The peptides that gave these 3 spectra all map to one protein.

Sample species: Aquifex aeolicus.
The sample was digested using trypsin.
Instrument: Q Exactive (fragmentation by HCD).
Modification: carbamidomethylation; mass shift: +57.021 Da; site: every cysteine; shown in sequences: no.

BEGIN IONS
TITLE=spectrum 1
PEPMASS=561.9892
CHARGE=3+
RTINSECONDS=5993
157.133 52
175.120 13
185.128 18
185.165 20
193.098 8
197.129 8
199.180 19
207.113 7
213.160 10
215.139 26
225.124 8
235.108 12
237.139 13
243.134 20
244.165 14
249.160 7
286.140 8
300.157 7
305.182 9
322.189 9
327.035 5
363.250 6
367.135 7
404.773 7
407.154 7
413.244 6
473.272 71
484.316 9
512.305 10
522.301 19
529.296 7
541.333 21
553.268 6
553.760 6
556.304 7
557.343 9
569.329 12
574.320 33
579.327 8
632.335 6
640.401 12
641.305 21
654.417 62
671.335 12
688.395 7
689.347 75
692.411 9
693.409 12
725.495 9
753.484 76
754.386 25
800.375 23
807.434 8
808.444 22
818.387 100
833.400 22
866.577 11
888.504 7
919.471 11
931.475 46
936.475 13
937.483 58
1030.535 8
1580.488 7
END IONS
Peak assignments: 305.18 = y3 | 473.27 = y5 | 237.14 = y5^2 | 574.32 = y6 | 689.35 = y7 | 818.39 = y8 | 931.48 = y9 | 1030.54 = y10 | 484.32 = b4 | 541.33 = b5 | 654.42 = b6 | 753.48 = b7 | 866.58 = b8 | 671.34 = y7-H2O | 800.38 = y8-H2O | 725.50 = a7 | 185.17 = internal IV-CO | 213.16 = internal IV | 215.14 = internal EL-CO | 225.12 = internal EL-H2O | 243.13 = internal EL | 300.16 = internal ELG
Sequence: LKELGIVLEDTPAGTK 98%

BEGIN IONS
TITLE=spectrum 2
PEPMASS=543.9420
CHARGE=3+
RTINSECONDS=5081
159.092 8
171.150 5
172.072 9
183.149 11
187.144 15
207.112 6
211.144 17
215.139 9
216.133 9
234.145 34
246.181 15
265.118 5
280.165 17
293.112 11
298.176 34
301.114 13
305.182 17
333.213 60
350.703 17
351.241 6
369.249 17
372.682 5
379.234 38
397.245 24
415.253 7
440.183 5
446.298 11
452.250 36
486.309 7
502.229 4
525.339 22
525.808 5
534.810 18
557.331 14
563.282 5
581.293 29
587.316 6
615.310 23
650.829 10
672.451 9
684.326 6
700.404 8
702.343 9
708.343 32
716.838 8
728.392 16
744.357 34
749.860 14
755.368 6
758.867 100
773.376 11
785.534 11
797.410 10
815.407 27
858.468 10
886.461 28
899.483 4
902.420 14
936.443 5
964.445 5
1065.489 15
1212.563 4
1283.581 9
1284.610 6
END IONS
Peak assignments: 234.15 = y2 | 305.18 = y3 | 452.25 = y4 | 581.29 = y5 | 744.36 = y6 | 372.68 = y6^2 | 902.42 = y8 | 650.83 = y11^2 | 708.34 = y12^2 | 758.87 = y13^2 | 215.14 = b2 | 615.31 = b5 | 728.39 = b6 | 886.46 = b8 | 216.13 = y2-H2O | 563.28 = y5-H2O | 749.86 = y13-H2O^2 | 797.41 = b7-H2O | 187.14 = a2 | 587.32 = a5 | 858.47 = a8 | 815.41 = precursor^2 | 265.12 = internal YE-CO | 293.11 = internal YE | 440.18 = internal YEF
Sequence: ITDRELSAYEFASK 99%

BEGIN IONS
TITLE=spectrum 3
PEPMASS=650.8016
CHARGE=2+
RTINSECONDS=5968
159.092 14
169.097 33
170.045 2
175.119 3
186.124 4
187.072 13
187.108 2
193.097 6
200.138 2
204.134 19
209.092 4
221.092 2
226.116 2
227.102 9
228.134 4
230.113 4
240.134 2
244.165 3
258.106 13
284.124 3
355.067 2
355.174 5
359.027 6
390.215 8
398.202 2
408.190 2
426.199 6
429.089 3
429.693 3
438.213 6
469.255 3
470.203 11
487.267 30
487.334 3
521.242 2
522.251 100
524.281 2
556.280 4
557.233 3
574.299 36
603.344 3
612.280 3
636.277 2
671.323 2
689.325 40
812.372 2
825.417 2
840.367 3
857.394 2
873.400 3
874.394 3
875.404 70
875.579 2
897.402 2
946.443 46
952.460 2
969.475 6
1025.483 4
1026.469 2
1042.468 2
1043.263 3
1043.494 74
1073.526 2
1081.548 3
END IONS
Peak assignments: 204.13 = y2 | 390.22 = y3 | 487.27 = y4 | 574.30 = y5 | 689.33 = y6 | 875.40 = y7 | 946.44 = y8 | 1043.49 = y9 | 522.25 = y9^2 | 258.11 = b3 | 426.20 = b5 | 612.28 = b6 | 186.12 = y2-H2O | 187.11 = y2-NH3 | 469.26 = y4-H2O | 857.39 = y7-H2O | 429.69 = y7-NH3^2 | 1025.48 = y9-H2O | 1026.47 = y9-NH3 | 408.19 = b5-H2O | 230.11 = a3 | 398.20 = a5 | 169.10 = internal PA | 187.07 = internal GE | 209.09 = internal EP-H2O | 227.10 = internal EP | 284.12 = internal GEP | 355.17 = internal PAW | 470.20 = internal PAWD | 557.23 = internal PAWDS | 159.09 = immonium W
Sequence: AGEPAWDSPWGK 99%

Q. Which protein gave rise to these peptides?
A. Cysteine--tRNA ligase (cysS, O67163).

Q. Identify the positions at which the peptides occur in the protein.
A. AGEPAWDSPWGK (189-200), ITDRELSAYEFASK (393-406), LKELGIVLEDTPAGTK (473-488).

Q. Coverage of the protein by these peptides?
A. covered=42; length=495 residues; coverage=8%